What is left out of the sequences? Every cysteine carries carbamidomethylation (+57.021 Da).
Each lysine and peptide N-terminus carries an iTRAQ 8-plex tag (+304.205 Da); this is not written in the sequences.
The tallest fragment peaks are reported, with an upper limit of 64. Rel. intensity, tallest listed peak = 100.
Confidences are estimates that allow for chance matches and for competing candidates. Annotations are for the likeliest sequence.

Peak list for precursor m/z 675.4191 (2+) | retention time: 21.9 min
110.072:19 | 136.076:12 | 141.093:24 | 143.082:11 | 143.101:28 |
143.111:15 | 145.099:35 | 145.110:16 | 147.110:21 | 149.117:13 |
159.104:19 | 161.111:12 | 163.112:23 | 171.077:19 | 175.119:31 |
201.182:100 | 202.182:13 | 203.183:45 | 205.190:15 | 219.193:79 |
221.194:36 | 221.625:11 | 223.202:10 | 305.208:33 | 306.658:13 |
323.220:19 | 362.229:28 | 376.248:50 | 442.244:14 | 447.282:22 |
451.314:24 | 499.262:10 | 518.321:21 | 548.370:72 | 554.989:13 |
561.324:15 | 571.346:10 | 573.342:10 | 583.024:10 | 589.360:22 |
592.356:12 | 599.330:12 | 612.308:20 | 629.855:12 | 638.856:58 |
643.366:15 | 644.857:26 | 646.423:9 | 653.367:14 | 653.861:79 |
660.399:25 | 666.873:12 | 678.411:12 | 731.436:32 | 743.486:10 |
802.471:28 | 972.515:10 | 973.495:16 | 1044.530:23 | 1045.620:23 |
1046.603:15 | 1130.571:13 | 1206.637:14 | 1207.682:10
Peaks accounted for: y1+ +K = 451.314, y2+ +P = 548.370, b1+ +A = 376.248, b2+ +A = 447.282, b3+ +A = 518.321, b4+ +A = 589.360, b5+ +A = 660.399, b6+ +A = 731.436, b7+ +A = 802.471, b4-H2O+ = 571.346
Interpretation: AAAAAAAPK
Match confidence: 99%
PTMs: only the fixed ones; Formula: C46[13C]14H104N16[15N]2O16; Mass error: -3.8 ppm; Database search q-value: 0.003; Source protein: 60S acidic ribosomal protein P0 (C7M84_022653, A0A3R7T0I1); Residues: 285-293; Measured neutral mass: 1348.824 Da; Cleavage: one end was not made by the enzyme

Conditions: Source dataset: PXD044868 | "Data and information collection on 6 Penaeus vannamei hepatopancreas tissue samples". Species: Penaeus vannamei. The sample: material: hepatopancreas; treatment: white spot syndrome virus infection; time: 12 h post infection. Digested with trypsin. The spectra were recorded on Q Exactive HF.